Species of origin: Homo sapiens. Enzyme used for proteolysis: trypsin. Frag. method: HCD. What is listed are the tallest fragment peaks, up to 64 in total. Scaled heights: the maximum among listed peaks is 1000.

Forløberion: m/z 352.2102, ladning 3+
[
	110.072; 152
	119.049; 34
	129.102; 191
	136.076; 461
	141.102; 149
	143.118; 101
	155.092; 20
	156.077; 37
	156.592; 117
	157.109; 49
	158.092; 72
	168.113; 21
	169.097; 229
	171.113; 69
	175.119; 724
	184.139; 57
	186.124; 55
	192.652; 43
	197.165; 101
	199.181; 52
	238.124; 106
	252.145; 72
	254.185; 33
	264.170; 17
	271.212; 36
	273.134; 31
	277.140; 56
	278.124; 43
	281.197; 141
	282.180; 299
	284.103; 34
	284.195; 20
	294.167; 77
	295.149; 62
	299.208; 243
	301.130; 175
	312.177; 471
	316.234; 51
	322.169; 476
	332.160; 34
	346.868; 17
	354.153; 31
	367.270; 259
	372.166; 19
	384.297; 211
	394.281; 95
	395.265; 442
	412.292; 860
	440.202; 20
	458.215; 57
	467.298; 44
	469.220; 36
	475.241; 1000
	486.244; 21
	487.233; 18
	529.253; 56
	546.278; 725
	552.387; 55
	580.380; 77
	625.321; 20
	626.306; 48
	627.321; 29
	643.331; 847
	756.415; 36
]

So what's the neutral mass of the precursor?
In daltons, 1053.609, from (m/z − 1.00728) × 3.

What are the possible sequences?
KGLIPAYHR - 0.99

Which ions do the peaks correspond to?
imm. H (110.072), imm. Y (136.076), b3-H2O++ (141.102), int GL-CO (143.118), y2++ (156.592), y1-H2O+ (157.109), y1-NH3+ (158.092), b2-H2O+ (168.113), b2-NH3+ (169.097), int GL (171.113), y1+ (175.119), b2+ (186.124), y3++ (238.124), a3+ (271.212), int YH-CO (273.134), b3-H2O+ (281.197), b3-NH3+ (282.180), int GLI (284.195), y2-H2O+ (294.167), y2-NH3+ (295.149), b3+ (299.208), int YH (301.130), y2+ (312.177), y5++ (322.169), int PAY (332.160), int AYH (372.166), a4+ (384.297), b4-H2O+ (394.281), b4-NH3+ (395.265), b4+ (412.292), y3-NH3+ (458.215), int PAYH (469.220), y3+ (475.241), y4-NH3+ (529.253), y4+ (546.278), a6+ (552.387), b6+ (580.380), y5-NH3+ (626.306), y5+ (643.331), y6+ (756.415)

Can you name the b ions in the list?
b2, b3, b4 and b6.